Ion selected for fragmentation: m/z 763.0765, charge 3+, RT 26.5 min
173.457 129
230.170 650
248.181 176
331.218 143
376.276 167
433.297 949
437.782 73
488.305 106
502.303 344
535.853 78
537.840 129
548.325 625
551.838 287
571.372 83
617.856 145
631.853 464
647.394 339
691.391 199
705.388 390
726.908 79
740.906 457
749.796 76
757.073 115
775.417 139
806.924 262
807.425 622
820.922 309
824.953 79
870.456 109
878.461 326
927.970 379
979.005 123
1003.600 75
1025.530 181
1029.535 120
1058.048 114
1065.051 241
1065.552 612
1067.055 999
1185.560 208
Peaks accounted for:
376.276 → y1 +K(+229.16)
433.297 → y2 +G
548.325 → y3 +D
647.394 → y4 +V
807.425 → y5 +C(+57.02)
878.461 → y6 +A
1025.530 → y7 +F
1185.560 → y8 +C(+57.02)
979.005 → y12^2
331.218 → b1 +(+229.16)-T
437.782 → b3^2 +WK(+229.16)
1003.600 → b4 +E
502.303 → b4^2
551.838 → b5^2 +V
631.853 → b6^2 +C(+57.02)
705.388 → b7^2 +F
740.906 → b8^2 +A
820.922 → b9^2 +C(+57.02)
870.456 → b10^2 +V
927.970 → b11^2 +D
757.073 → parent-H2O^3
230.170 → cleaved tag
Top hit: (+229.16)-TWK(+229.16)EVC(+57.02)FAC(+57.02)VDGK(+229.16) [0.99]
Modifications: a TMT 6/10/11-plex tag on the N-terminus, a TMT 6/10/11-plex tag on K3, carbamidomethylation on C6, carbamidomethylation on C9 and a TMT 6/10/11-plex tag on K13
Formula: C94[13C]12H166N21[15N]3O27S2
Monoisotopic mass: 2286.2109 Da
Precursor mass error: -1.4 ppm
Matched intensity: 66%
Bonds covered: 11 of 12
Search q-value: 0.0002
Organism: Homo sapiens
Stretches of unproven order: W2-K3

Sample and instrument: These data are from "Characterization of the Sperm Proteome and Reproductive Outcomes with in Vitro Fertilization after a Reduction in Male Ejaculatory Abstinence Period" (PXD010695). The sample derives from Homo sapiens. Sample conditions: material: sperm from semen; clinical group: normal. Digestion: trypsin. Acquired on Orbitrap Fusion with HCD.